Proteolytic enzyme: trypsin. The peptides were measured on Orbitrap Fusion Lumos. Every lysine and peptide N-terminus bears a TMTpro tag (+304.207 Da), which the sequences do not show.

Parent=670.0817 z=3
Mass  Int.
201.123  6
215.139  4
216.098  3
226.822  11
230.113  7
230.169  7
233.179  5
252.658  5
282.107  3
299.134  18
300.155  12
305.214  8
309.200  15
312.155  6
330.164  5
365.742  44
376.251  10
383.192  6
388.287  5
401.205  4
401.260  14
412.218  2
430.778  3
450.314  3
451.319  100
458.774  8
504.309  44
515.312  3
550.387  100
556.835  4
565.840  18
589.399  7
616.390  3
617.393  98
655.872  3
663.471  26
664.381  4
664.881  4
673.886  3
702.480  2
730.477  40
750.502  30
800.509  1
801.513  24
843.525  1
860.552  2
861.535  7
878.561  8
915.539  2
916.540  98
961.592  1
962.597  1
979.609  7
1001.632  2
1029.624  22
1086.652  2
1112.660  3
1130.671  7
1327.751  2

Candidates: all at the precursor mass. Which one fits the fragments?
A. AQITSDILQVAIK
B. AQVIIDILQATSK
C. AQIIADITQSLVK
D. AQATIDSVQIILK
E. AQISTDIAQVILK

C

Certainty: confident, 99%
Identified fragments: 451.32 y1, 550.39 y2, 663.47 y3, 750.50 y4, 878.56 y5, 979.61 y6, 376.25 b1, 504.31 b2, 617.39 b3, 730.48 b4, 801.51 b5, 916.54 b6, 1029.62 b7, 1130.67 b8, 860.55 y5-H2O, 861.54 y5-NH3, 430.78 y5-H2O²⁺, 961.59 y6-H2O, 1112.66 b8-H2O, 1327.75 b10-H2O, 589.40 a3, 702.48 a4, 1001.63 a7, 201.12 internal SL, 215.14 internal IT, 216.10 internal QS, 230.11 internal TQ, 300.16 internal IAD, 312.16 internal DIT-H2O, 330.16 internal DIT, 401.21 internal ADIT, 305.21 intact tag, 962.60 y6-H2O+i